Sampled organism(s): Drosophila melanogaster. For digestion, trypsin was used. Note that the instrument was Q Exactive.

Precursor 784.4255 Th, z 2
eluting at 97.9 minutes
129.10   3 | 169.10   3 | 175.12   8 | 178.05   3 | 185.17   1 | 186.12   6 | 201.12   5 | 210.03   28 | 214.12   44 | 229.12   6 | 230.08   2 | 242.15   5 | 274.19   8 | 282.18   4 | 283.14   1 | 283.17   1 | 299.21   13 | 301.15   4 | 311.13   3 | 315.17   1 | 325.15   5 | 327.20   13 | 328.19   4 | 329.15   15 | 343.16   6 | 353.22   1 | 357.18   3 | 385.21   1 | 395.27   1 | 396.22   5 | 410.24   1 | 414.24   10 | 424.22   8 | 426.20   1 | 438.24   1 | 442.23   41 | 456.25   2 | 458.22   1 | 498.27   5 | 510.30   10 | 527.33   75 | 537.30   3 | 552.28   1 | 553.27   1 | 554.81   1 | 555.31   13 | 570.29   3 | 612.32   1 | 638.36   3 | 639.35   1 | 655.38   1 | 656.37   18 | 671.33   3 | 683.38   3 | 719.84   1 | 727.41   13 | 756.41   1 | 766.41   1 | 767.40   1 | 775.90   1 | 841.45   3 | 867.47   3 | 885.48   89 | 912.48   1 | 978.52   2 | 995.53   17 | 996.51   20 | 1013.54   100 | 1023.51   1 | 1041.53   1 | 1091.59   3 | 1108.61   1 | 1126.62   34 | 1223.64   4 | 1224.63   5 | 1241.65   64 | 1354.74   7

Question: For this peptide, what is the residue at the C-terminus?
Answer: Arginine, R.

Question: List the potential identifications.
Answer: GGVIDIQTGAEPGVVR (confidence 99%)

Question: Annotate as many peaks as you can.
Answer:
1013.54	y10
885.48	y9
527.33	y5
1241.65	y12
214.12	b3
442.23	b5
1126.62	y11
996.51	y10-NH3
656.37	y6
995.53	y10-H2O
299.21	a4
727.41	y7
555.31	b6
327.20	b4
414.24	a5
424.22	b5-H2O
175.12	y1
274.19	y2
1354.74	y13
186.12	a3
229.12	internal-ID
1224.63	y12-NH3
242.15	internal-IQ
201.12	internal-ID-CO
498.27	y10-H2O++
328.19	internal-VID
1223.64	y12-H2O
638.36	y6-H2O
537.30	b6-H2O
683.38	b7
867.47	y9-H2O
357.18	internal-DIQ
612.32	y12-H2O++
554.81	y11-H2O++
1108.61	y11-H2O
1023.51	b11-H2O
385.21	internal-GVID
767.40	b8-NH3
766.41	b8-H2O
353.22	internal-PGVV
1041.53	b11
458.22	internal-DIQT
655.38	a7
912.48	b10
639.35	y6-NH3

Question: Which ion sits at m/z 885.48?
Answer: m/z 885.48 is due to y9, that is, the last 9 residues (TGAEPGVVR), charge 1+.

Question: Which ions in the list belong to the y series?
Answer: y1, y2, y5, y6, y7, y9, y10, y11, y12 and y13.

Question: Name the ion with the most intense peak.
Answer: The signal at m/z 1013.54 corresponds to y10, namely the last 10 residues (QTGAEPGVVR), charge 1+.